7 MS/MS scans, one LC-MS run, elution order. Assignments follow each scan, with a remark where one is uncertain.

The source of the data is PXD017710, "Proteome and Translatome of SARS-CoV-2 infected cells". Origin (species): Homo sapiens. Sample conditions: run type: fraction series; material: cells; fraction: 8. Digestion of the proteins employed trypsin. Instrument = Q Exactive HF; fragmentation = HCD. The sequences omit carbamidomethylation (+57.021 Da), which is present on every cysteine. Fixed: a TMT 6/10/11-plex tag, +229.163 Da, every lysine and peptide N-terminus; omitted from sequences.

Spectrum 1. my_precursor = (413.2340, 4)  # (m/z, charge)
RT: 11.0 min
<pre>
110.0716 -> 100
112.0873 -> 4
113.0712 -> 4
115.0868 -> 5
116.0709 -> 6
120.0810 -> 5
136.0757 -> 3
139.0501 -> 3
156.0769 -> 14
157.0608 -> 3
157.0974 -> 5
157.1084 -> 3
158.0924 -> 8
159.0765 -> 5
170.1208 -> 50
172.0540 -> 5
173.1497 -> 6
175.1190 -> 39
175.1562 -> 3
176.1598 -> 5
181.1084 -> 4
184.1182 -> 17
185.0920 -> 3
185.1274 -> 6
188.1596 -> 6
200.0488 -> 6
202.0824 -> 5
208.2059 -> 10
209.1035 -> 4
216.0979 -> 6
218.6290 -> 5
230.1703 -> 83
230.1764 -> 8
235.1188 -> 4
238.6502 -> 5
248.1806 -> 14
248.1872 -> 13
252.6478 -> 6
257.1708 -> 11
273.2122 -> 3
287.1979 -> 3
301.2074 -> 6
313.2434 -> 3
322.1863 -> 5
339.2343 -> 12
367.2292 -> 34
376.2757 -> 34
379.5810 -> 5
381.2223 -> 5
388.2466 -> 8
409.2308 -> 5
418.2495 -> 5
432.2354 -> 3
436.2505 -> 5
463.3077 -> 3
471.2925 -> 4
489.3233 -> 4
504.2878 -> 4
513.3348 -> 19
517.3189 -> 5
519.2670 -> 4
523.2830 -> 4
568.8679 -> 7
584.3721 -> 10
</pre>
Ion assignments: imm. H (110.0716), b1++ (184.1182), b2++ (218.6290), whole tag (230.1703), y2++ (257.1708), internal-LAH (322.1863), a1+ (339.2343), b1+ (367.2292), y1+ (376.2757), b2+ (436.2505), y2+ (513.3348), b3+ (523.2830), y3+ (584.3721)
First choice: HS(-h2o)SQTSNLAHK
How sure: 0.70
Other contenders: HSSQTS(-h2o)NLAHK (0.05); HSS(-h2o)QTSNLAHK (0.05)
Protein match: Cyclin-T1 (CCNT1, O60563)
Position in protein: 547-557
Precursor neutral mass: 1648.907 Da

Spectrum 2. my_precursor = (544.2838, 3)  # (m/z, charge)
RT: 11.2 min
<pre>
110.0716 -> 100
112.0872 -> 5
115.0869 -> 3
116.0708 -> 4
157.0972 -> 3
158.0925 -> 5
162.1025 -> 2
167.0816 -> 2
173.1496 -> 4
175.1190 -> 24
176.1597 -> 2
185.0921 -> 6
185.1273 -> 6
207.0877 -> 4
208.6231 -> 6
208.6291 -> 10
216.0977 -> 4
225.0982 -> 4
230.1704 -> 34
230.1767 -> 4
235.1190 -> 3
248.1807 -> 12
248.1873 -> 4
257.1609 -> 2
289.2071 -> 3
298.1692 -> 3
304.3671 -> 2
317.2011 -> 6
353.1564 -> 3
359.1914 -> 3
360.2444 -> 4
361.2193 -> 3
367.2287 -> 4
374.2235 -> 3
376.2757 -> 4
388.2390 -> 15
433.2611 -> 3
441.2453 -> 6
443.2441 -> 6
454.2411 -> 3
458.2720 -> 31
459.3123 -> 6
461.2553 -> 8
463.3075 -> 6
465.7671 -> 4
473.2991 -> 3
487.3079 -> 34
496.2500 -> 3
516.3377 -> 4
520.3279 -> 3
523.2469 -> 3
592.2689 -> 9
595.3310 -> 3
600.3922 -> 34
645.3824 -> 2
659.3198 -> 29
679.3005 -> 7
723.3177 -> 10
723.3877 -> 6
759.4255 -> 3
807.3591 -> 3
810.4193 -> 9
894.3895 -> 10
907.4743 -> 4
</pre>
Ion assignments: imm. H (110.0716), imm. R-NH3 (112.0872), y1-NH3+ (158.0925), y1+ (175.1190), internal-HS-H2O (207.0877), internal-SQ (216.0977), internal-HS (225.0982), whole tag (230.1704), a1+ (289.2071), b1+ (317.2011), internal-HSQ (353.1564), a2+ (360.2444), b2+ (388.2390), a3+ (459.3123), b3+ (487.3079), y5+ (523.2469), y6+ (592.2689), b4+ (600.3922), y7+ (679.3005), y8+ (807.3591), y9+ (894.3895)
First choice: SAVLHSQSS(-h2o)SSSSR
How sure: 0.65
Other contenders: SAVLHSQS(-h2o)SSSSSR (0.05)
Precursor neutral mass: 1629.830 Da

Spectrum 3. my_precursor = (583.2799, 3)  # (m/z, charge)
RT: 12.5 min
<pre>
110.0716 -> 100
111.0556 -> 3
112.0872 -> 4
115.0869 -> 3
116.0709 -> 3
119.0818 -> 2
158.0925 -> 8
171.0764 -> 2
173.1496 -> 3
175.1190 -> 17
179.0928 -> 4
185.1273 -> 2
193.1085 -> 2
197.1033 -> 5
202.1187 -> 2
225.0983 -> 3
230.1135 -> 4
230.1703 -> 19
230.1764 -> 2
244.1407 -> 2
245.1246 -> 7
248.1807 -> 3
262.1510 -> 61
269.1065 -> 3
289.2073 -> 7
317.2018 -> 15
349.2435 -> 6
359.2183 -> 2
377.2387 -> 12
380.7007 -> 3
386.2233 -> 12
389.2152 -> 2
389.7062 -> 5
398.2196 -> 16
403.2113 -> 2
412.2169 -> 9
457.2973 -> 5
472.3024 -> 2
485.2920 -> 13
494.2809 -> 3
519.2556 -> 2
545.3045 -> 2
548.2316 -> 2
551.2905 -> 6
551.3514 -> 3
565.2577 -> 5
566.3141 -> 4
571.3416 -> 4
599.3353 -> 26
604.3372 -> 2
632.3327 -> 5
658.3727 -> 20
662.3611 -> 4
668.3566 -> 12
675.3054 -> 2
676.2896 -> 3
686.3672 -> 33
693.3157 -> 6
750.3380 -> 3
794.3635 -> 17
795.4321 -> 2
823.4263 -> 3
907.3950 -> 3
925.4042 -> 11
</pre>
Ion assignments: imm. H (110.0716), imm. R-NH3 (112.0872), y1-NH3+ (158.0925), y1+ (175.1190), internal-SH-CO (197.1033), internal-TQ-CO (202.1187), internal-SH (225.0983), internal-TQ (230.1135), whole tag (230.1703), y2-H2O+ (244.1407), y2-NH3+ (245.1246), y2+ (262.1510), internal-HM (269.1065), a1+ (289.2073), b1+ (317.2018), b2+ (386.2233), b6-H2O++ (403.2113), b6++ (412.2169), a3+ (457.2973), b3+ (485.2920), b8-H2O++ (519.2556), y5-NH3+ (548.2316), y5+ (565.2577), a4+ (571.3416), b4+ (599.3353), a5+ (658.3727), b5-H2O+ (668.3566), y6-H2O+ (675.3054), y6-NH3+ (676.2896), b5+ (686.3672), y6+ (693.3157), y7+ (794.3635), a6+ (795.4321), b6+ (823.4263), y8-H2O+ (907.3950), y8+ (925.4042)
First choice: SS(-h2o)VNSHMTQSTDSR
How sure: 0.80
Other contenders: S(-h2o)SVNSHMTQSTDSR (0.05)
Protein match: CDKN2A-interacting protein (CDKN2AIP, Q9NXV6)
Position in protein: 250-263
Precursor neutral mass: 1746.818 Da

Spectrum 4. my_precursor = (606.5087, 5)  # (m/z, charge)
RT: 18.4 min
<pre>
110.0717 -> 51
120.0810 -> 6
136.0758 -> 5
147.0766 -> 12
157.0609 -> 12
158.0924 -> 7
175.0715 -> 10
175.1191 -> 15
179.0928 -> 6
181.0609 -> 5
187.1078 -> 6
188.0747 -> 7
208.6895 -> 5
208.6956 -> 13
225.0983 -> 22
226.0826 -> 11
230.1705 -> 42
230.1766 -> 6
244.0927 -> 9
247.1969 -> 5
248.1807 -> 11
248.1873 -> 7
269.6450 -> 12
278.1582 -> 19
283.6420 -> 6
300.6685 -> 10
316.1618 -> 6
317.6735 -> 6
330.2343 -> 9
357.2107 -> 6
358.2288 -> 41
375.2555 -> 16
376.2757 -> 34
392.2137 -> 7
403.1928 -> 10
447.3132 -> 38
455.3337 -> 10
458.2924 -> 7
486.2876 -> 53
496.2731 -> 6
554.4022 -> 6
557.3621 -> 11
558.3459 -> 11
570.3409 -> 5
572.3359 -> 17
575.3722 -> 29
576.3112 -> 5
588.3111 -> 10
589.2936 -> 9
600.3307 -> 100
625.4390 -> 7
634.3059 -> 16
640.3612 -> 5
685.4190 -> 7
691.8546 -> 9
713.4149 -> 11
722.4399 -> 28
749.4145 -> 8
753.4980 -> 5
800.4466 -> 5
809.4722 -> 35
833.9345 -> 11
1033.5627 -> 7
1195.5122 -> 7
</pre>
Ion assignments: imm. H (110.0717), imm. F (120.0810), internal-SS-CO (147.0766), internal-SS-H2O (157.0609), internal-SS (175.0715), internal-SH (225.0983), whole tag (230.1705), internal-DQ (244.0927), a1+ (330.2343), b1+ (358.2288), y1+ (376.2757), y2+ (447.3132), a2+ (458.2924), b2+ (486.2876), y3-H2O+ (557.3621), y3-NH3+ (558.3459), a3+ (572.3359), y3+ (575.3722), b3+ (600.3307), a4+ (685.4190), y10++ (691.8546), b4+ (713.4149), y4+ (722.4399), b5+ (800.4466), y5+ (809.4722), y12++ (833.9345), y7+ (1033.5627)
First choice: QQNLSSSSNADQRPHDSHSFQAK at M+1
How sure: 0.99
Monoisotopic mass: 3026.4960 Da
Bonds covered: 13 of 22
Protein match: SWI/SNF-related matrix-associated actin-dependent regulator of chromatin subfamily A-like protein 1 (SMARCAL1, Q9NZC9)
Position in protein: 73-95
Precursor neutral mass: 3027.507 Da (M+1 peak)
Order not shown by the fragments: S6-D11, Q12-R13, P14-D16, S17-H18

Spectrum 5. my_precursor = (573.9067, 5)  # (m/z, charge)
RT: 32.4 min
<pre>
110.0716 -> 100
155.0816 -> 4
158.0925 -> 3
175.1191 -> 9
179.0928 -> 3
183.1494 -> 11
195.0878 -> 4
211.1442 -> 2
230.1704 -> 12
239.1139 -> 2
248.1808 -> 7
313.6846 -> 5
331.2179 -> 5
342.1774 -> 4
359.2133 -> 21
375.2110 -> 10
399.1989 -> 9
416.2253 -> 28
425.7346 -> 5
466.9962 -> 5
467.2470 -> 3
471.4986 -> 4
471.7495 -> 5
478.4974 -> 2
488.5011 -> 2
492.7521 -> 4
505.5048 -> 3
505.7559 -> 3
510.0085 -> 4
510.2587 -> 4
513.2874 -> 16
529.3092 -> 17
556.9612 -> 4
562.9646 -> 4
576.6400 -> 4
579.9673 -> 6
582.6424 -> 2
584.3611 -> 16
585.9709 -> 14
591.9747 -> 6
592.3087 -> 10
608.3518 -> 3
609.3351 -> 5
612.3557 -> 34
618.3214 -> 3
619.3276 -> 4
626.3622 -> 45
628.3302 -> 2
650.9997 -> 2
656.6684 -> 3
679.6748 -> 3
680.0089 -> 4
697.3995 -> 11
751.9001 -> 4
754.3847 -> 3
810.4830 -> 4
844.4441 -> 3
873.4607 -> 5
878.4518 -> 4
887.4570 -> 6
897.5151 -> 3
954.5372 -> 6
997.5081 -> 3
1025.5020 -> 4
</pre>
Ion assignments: imm. H (110.0716), internal-PG (155.0816), y1-NH3+ (158.0925), y1+ (175.1191), internal-PL-CO (183.1494), internal-HG (195.0878), internal-PL (211.1442), whole tag (230.1704), internal-HT (239.1139), y6++ (313.6846), a1+ (331.2179), y3-NH3+ (342.1774), b1+ (359.2133), b5++ (375.2110), y4-NH3+ (399.1989), y4+ (416.2253), b6++ (425.7346), b3+ (513.2874), y5+ (529.3092), b15+++ (562.9646), a4+ (584.3611), b16+++ (591.9747), b16+++ isotope (592.3087), y6-H2O+ (608.3518), y6-NH3+ (609.3351), b4+ (612.3557), b10++ (619.3276), y6+ (626.3622), b18+++ (656.6684), y7+ (697.3995), b13++ (751.9001), y8+ (810.4830), b16-H2O++ (878.4518), b16++ (887.4570), y9+ (897.5151), y10+ (954.5372)
First choice: EPGVHTGSSRPPAPSSHGSLAPLGPSR at M+1
How sure: 0.99
Monoisotopic mass: 2863.4892 Da
Bonds covered: 17 of 26
Protein match: PHD and RING finger domain-containing protein 1 (PHRF1, Q9P1Y6)
Position in protein: 740-766
Precursor neutral mass: 2864.497 Da (M+1 peak)
Order not shown by the fragments: P2-G3, G7-R10, P11-A13, P14-S15, G24-S26

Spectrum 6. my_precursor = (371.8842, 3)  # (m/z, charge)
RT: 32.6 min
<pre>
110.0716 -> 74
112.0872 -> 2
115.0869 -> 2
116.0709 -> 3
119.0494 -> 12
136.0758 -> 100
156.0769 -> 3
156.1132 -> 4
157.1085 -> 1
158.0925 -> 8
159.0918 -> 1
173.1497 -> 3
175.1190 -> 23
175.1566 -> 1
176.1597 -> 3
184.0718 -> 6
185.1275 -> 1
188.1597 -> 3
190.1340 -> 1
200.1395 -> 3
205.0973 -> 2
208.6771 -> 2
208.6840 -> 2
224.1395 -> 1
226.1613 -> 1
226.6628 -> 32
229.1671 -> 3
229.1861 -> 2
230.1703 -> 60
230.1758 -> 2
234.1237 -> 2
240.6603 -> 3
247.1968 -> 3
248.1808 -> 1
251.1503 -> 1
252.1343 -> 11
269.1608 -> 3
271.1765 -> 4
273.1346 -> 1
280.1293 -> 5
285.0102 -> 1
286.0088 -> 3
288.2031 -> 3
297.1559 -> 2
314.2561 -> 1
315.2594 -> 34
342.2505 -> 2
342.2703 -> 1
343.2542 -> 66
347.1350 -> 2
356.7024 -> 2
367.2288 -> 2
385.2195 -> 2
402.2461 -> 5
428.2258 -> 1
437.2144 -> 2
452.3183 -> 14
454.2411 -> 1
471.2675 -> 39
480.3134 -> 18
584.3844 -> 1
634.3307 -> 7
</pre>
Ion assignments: imm. H (110.0716), imm. R-NH3 (112.0872), imm. Y (136.0758), internal-S(-h2o)N-CO (156.0769), y1-H2O+ (157.1085), y1-NH3+ (158.0925), y1+ (175.1190), internal-S(-h2o)N (184.0718), whole tag (230.1703), b2++ (240.6603), y2-NH3+ (271.1765), y2+ (288.2031), internal-S(-h2o)NI (297.1559), a1+ (315.2594), b1+ (343.2542), internal-YS(-h2o)N (347.1350), b4++ (356.7024), y3-NH3+ (385.2195), y3+ (402.2461), a2+ (452.3183), y4-NH3+ (454.2411), y4+ (471.2675), b2+ (480.3134), y5+ (634.3307)
First choice: LHYS(-h2o)NIR
How sure: 0.90
Monoisotopic mass: 1112.6294 Da
Bonds covered: 6 of 6
Protein match: Glutathione S-transferase A2 (GSTA2, P09210)
Position in protein: 7-13
Precursor neutral mass: 1112.631 Da
Order not shown by the fragments: none

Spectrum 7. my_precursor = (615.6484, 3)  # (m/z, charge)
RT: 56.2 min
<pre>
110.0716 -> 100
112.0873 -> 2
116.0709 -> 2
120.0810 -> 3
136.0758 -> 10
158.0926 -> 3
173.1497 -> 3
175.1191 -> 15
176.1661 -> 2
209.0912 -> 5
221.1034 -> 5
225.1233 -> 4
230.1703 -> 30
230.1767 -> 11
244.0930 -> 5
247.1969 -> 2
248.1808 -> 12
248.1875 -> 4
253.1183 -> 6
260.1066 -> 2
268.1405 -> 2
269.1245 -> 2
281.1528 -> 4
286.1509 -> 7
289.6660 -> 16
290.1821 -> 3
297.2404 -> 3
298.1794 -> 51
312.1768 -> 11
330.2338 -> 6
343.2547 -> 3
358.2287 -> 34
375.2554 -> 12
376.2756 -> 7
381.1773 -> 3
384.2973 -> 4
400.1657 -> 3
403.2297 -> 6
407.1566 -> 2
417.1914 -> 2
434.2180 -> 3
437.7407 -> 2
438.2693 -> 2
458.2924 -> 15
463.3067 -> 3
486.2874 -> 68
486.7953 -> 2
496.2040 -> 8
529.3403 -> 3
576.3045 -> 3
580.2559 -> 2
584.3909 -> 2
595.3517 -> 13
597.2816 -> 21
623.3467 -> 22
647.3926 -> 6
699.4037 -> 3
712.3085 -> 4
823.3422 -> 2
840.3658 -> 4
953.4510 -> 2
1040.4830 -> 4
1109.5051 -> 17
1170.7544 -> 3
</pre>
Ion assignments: imm. H (110.0716), imm. R-NH3 (112.0873), imm. Y (136.0758), y1-NH3+ (158.0926), y1+ (175.1191), whole tag (230.1703), internal-QD (244.0930), internal-MQ (260.1066), y2-NH3+ (286.1509), b3++ (312.1768), a1+ (330.2338), b1+ (358.2287), b5++ (403.2297), internal-QDY (407.1566), y3-NH3+ (417.1914), y3+ (434.2180), b6-H2O++ (437.7407), a2+ (458.2924), b2+ (486.2874), y4-NH3+ (580.2559), a3+ (595.3517), y4+ (597.2816), b3+ (623.3467), y5+ (712.3085), y6-NH3+ (823.3422), y6+ (840.3658), y7+ (953.4510), y8+ (1040.4830), y9+ (1109.5051)
First choice: QQHLS(-h2o)SLQDYMQR
How sure: 0.90
Monoisotopic mass: 1843.9202 Da
Bonds covered: 11 of 12
Protein match: Periplakin (PPL, O60437)
Position in protein: 209-221
Precursor neutral mass: 1843.923 Da
Order not shown by the fragments: M11-Q12